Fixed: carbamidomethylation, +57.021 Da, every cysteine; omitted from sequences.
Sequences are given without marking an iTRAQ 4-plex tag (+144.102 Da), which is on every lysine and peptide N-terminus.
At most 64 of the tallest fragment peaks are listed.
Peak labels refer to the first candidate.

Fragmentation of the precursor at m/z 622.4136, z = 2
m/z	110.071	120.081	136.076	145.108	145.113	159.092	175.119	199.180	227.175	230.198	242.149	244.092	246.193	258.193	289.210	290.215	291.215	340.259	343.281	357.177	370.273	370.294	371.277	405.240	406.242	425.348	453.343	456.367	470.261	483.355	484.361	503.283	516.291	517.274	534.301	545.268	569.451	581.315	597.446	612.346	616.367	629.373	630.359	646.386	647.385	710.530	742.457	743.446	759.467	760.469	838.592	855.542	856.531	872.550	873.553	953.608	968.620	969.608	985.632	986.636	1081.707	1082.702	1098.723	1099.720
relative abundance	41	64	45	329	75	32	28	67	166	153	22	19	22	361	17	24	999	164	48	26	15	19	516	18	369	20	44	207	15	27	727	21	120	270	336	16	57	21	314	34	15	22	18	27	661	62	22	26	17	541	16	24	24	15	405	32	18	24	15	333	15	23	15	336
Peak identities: 291.215 is y1 +K; 406.242 is y2 +D; 534.301 is y3 +Q; 647.385 is y4 +L; 760.469 is y5 +L; 873.553 is y6 +L; 986.636 is y7 +L; 258.193 is b1 +L; 371.277 is b2 +L; 484.361 is b3 +L; 597.446 is b4 +L; 710.530 is b5 +L; 838.592 is b6 +Q; 953.608 is b7 +D; 516.291 is y3-H2O; 517.274 is y3-NH3; 629.373 is y4-H2O; 630.359 is y4-NH3; 742.457 is y5-H2O; 743.446 is y5-NH3; 855.542 is y6-H2O; 856.531 is y6-NH3; 968.620 is y7-H2O; 969.608 is y7-NH3; 230.198 is a1; 343.281 is a2; 456.367 is a3; 569.451 is a4; 199.180 is LL-CO internal; 227.175 is LL internal; 242.149 is LQ internal; 244.092 is QD internal; 340.259 is LLL internal; 357.177 is LQD internal; 453.343 is LLLL internal; 470.261 is LLQD internal; 145.108 is whole tag
Assignment: LLLLLQDK
How sure: 99%
Modifications: only the fixed ones; Precursor mass error: -2.3 ppm; Bond coverage: 7 of 7; Observed mass: 1242.813 Da

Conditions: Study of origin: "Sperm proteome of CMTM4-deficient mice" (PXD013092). This one is from Mus musculus. The sample: material: sperm; itraq mix: Cmtm4 knockout and wild type. Proteolytic enzyme: trypsin. Instrument for these spectra: Q Exactive.